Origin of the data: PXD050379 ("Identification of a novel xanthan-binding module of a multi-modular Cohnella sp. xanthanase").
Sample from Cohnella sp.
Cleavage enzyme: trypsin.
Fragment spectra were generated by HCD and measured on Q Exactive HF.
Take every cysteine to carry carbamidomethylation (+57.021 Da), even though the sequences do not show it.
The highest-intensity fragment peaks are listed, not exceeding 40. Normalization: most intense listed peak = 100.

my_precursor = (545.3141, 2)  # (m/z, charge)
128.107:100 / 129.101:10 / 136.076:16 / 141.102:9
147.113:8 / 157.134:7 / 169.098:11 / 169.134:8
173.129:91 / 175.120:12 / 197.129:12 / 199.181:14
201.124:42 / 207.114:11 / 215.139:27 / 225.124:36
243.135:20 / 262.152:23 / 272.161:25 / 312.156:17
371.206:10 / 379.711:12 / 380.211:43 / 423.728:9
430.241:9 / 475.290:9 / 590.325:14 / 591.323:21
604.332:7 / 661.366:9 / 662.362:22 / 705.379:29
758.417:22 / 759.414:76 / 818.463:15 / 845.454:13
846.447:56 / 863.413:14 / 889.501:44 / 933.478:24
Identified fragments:
147.11 → y1
475.29 → y5
604.33 → y6
705.38 → y7
818.46 → y8
889.50 → y9
201.12 → b2
272.16 → b3
129.10 → y1-H2O
173.13 → a2
Peptide candidates:
* SIALTEAGVTK, probability 0.99
Elemental formula: C47H84N12O17
Calculated monoisotopic mass: 1088.6077 Da
Intensity explained: 29%
Bonds covered: 6 of 10
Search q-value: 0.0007
From protein: Protein translocase subunit SecA (secA, A0ABT6TU30)